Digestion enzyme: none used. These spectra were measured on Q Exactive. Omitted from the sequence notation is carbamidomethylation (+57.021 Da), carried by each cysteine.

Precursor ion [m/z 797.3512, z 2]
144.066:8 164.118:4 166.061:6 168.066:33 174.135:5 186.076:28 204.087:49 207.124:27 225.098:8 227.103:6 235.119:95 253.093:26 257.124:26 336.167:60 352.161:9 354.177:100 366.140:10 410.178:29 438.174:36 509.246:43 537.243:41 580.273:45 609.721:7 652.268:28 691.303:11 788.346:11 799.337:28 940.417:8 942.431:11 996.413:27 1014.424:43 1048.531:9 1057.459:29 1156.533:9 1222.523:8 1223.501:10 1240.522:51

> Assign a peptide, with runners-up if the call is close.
{"GQDHVDFSQPEPHT": "99%"}

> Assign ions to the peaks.
207.124 -> int(PH-CO); 225.098 -> int(DH-CO); 227.103 -> int(PE); 235.119 -> int(PH); 253.093 -> int(DH); 257.124 -> y2; 336.167 -> y3-H2O; 352.161 -> int(DHV); 354.177 -> y3; 410.178 -> a4; 438.174 -> b4; 509.246 -> a5; 537.243 -> b5; 580.273 -> y5; 652.268 -> b6; 691.303 -> y6-NH3; 788.346 -> parent-H2O^2+; 799.337 -> b7; 942.431 -> y8; 996.413 -> b9-H2O; 1014.424 -> b9; 1057.459 -> y9; 1156.533 -> y10; 1222.523 -> b11-H2O; 1223.501 -> b11-NH3; 1240.522 -> b11

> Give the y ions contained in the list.
y2, y3, y5, y8, y9 and y10.

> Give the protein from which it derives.
Semaphorin-7A (Sema7a, Q9QUR8, Mus musculus), residues 60 to 73.

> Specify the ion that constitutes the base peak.
mz=354.177; ion=y3; description=the last 3 residues (PHT), charge 1+